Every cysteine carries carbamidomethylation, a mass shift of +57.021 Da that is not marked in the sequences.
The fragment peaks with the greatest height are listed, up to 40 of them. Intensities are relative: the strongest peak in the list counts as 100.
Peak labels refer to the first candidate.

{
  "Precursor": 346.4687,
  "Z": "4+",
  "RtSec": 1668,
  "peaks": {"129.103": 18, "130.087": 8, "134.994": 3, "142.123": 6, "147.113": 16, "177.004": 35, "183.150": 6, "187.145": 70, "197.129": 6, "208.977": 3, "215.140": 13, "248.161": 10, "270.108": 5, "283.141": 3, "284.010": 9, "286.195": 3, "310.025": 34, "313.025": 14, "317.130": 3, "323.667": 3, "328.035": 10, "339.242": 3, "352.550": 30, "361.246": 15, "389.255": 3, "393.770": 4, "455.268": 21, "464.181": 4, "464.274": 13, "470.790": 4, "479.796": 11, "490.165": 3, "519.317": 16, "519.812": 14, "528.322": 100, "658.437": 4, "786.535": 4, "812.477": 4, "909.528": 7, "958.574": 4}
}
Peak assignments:
- y1 +K, 147.113
- y5, 658.437
- y6 +K, 786.535
- y6(2+), 393.770
- y8 +GD, 958.574
- y8(2+), 479.796
- y9(2+) +P, 528.322
- y9(3+), 352.550
- b2 +LT, 215.140
- y1-H2O, 129.103
- y1-NH3, 130.087
- y8-H2O(2+), 470.790
- y9-H2O(2+), 519.317
- y9-NH3(2+), 519.812
- b2-H2O, 197.129
- a2, 187.145
- int. PGD, 270.108
Suggested sequence: LTLPGDKNRLKK
Confidence: firm
Other contenders: -
Precursor error: +3.7 ppm | Share of listed intensity explained: 60%

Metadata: Material from Homo sapiens was analysed. Enzyme: trypsin. Fragmentation = HCD.